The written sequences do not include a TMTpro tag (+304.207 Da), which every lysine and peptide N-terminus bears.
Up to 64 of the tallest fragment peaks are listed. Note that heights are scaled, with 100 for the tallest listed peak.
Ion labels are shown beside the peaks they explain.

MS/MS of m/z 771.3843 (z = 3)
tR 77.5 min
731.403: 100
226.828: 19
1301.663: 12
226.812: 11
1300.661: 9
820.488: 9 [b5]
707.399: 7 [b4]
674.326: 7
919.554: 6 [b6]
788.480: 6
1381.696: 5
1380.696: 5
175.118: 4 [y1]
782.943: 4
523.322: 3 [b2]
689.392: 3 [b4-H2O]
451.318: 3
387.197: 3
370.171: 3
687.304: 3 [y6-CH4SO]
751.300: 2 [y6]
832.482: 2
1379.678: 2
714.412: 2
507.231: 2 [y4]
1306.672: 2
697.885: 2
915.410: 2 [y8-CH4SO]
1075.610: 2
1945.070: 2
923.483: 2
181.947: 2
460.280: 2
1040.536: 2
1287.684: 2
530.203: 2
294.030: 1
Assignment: FAPSLVVEDADIDEGM[Oxidation]QR (confidence 90%)
PTMs: oxidation on M16 | Explained intensity: 17% | Bonds covered: 7 of 17 | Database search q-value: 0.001 | Measured neutral mass: 2311.131 Da

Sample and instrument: Peptides were produced with trypsin as the protease. Acquired on Orbitrap Fusion Lumos.